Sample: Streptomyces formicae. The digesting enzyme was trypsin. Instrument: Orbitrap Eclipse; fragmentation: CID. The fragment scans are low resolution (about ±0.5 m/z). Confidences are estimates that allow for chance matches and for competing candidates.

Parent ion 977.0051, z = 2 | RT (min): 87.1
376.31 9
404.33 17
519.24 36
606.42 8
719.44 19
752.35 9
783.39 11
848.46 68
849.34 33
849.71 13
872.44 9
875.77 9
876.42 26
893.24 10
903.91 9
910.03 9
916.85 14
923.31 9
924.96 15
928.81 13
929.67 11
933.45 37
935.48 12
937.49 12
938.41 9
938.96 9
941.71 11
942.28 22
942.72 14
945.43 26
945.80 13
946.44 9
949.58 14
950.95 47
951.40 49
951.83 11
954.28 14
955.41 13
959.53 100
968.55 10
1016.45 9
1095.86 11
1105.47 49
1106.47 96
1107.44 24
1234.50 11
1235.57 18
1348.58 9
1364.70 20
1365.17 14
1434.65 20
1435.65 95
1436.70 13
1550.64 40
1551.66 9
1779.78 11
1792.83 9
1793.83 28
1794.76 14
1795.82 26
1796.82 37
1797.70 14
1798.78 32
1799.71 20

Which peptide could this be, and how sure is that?
[+304.2071]-VDSLEPAWTAFQER (99%)

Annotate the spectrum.
  376.31 a1
  404.33 b1
  519.24 b2
  606.42 b3
  719.44 b4
  848.46 b5
  849.34 b5+i
  937.49 y7
  945.43 b6
  1016.45 b7
  1105.47 y9
  1234.50 y10
  1434.65 y12

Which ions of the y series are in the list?
y7, y9, y10 and y12.

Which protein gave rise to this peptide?
Uncharacterized protein (KY5_7515, A0A291QM40), residues 83 to 96.

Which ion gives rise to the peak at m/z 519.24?
m/z 519.24 corresponds to b2, i.e. the first 2 residues (VD), charge 1+.